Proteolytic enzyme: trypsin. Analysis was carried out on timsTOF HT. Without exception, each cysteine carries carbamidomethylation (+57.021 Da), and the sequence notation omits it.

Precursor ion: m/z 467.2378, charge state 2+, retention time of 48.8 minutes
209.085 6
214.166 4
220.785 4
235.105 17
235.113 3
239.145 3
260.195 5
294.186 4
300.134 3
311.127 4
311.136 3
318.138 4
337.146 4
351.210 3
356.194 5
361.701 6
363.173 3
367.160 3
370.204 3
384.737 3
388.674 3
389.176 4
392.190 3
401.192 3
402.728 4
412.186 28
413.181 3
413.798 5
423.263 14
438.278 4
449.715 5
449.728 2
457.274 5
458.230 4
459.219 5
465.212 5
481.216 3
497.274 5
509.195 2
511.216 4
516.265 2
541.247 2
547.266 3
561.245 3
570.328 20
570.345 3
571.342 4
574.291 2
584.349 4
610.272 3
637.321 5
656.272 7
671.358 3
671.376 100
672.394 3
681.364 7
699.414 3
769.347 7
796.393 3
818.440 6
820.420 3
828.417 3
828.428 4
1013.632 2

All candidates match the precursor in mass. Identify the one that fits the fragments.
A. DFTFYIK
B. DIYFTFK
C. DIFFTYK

Answer: A, DFTFYIK.

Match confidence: 0.99
Ions assigned: 235.11 a2, 260.20 y2, 311.14 internal FY, 412.19 internal TFY, 423.26 y3, 458.23 prec-H2O++, 511.22 b4, 570.33 y4, 656.27 b5-H2O, 671.38 y5, 769.35 b6-H2O, 818.44 y6